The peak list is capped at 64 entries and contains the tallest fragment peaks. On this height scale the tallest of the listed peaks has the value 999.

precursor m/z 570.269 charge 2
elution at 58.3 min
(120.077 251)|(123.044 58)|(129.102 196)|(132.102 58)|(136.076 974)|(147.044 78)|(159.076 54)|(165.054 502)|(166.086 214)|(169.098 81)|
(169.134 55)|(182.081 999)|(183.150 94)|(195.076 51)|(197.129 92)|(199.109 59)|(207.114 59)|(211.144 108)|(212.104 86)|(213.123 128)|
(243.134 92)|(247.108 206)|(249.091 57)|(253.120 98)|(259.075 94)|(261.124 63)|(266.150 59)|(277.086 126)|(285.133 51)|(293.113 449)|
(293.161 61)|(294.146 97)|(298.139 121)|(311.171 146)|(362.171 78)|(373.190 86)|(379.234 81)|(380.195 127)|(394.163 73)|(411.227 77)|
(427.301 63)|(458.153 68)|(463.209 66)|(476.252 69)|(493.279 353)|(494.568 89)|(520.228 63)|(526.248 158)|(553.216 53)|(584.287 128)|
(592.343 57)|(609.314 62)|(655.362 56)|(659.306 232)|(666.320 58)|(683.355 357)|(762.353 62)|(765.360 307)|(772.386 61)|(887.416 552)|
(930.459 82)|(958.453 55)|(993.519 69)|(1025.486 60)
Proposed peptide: YPTPAELDAY
Assignment confidence: 0.99
PTMs: none | Monoisotopic mass: 1138.5183 Da | Matched intensity: 37% | Bonds covered: 6 of 9 | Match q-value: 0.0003 | Order not fixed by the main ion series: Y1-P2, P4-E6
Identified fragments: imm Y (136.076), y(1) (182.081), y(2) (253.120), b(2) (261.124), int(PAE) (298.139), b(3) (362.171), int(PAEL) (411.227), int(PAELD) (526.248), b(6) (659.306), b(7) (772.386), b(8) (887.416), a(9) (930.459), b(9) (958.453)

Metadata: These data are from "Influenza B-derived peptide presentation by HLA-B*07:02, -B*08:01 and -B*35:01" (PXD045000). Sample from Homo sapiens. No protease was added before measurement. MS instrument: Q Exactive.